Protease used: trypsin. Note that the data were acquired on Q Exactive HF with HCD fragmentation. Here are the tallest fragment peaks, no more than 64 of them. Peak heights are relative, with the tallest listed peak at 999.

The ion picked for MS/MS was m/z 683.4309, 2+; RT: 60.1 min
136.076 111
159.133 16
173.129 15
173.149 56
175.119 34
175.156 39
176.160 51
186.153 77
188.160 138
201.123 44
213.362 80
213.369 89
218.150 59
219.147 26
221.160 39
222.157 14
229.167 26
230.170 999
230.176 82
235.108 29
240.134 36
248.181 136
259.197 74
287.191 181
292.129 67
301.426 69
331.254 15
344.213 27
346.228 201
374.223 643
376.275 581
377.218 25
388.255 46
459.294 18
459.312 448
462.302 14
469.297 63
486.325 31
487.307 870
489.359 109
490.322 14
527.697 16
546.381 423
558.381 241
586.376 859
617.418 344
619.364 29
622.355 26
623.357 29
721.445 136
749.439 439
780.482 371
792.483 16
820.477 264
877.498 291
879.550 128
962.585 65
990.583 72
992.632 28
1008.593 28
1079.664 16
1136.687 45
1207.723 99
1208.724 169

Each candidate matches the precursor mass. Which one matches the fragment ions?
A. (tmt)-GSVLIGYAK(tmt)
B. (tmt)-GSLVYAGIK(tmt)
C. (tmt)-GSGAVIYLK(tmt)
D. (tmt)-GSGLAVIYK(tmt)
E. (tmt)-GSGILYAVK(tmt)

B fits best.

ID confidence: 99%
Matched peaks: 230.170 whole tag | 487.307 b3 | 586.376 b4 | 374.223 b2 | 376.275 y1 | 459.312 a3 | 749.439 b5 | 546.381 y3 | 780.482 y5 | 617.418 y4 | 877.498 b7 | 820.477 b6 | 558.381 a4 | 346.228 a2 | 287.191 b1 | 721.445 a5 | 879.550 y6 | 136.076 Y immonium | 489.359 y2 | 259.197 a1 | 990.583 b8 | 292.129 int(YAG) | 962.585 a8 | 469.297 b3-H2O | 201.123 int(SL) | 235.108 int(YA) | 992.632 y7 | 792.483 a6 | 1079.664 y8 | 173.129 int(SL-CO)